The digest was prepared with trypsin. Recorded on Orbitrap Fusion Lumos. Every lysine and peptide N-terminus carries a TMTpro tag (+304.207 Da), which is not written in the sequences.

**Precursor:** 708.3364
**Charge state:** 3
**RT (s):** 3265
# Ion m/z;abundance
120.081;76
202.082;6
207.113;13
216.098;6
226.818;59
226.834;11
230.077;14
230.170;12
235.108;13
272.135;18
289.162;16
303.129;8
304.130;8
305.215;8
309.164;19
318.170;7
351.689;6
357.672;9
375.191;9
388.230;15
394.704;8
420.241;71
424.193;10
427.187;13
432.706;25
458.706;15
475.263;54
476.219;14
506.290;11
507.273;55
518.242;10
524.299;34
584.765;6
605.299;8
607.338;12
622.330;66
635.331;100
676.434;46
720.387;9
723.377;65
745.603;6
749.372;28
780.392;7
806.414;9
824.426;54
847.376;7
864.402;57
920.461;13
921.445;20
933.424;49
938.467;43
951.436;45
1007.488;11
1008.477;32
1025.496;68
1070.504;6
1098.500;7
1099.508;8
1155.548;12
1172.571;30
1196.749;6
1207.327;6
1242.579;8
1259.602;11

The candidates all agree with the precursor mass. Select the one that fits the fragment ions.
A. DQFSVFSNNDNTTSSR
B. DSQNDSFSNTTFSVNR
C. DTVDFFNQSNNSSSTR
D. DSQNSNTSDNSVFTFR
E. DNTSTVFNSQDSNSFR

The answer is B, DSQNDSFSNTTFSVNR. b and y ions with a match: 1 for A, 17 for B, 1 for C, 4 for D and 3 for E.

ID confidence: 99%
Annotation:
- Imm-F, 120.081
- internal SN, 202.082
- internal SF-CO, 207.113
- internal SQ, 216.098
- internal ND, 230.077
- internal SF, 235.108
- y2-NH3, 272.135
- y2, 289.162
- internal SNT, 303.129
- tag ion, 305.215
- y3, 388.230
- b1, 420.241
- y4, 475.263
- b2, 507.273
- y5-NH3, 605.299
- a3, 607.338
- y5, 622.330
- b3, 635.331
- y6, 723.377
- b4, 749.372
- y7-H2O, 806.414
- y7, 824.426
- b5-NH3, 847.376
- b5, 864.402
- y8-H2O, 920.461
- y8-NH3, 921.445
- b6-H2O, 933.424
- y8, 938.467
- b6, 951.436
- y9-H2O, 1007.488
- y9-NH3, 1008.477
- y9, 1025.496
- a7, 1070.504
- b7, 1098.500
- b7 13C, 1099.508
- y10-NH3, 1155.548
- y10, 1172.571
- y11-NH3, 1242.579
- y11, 1259.602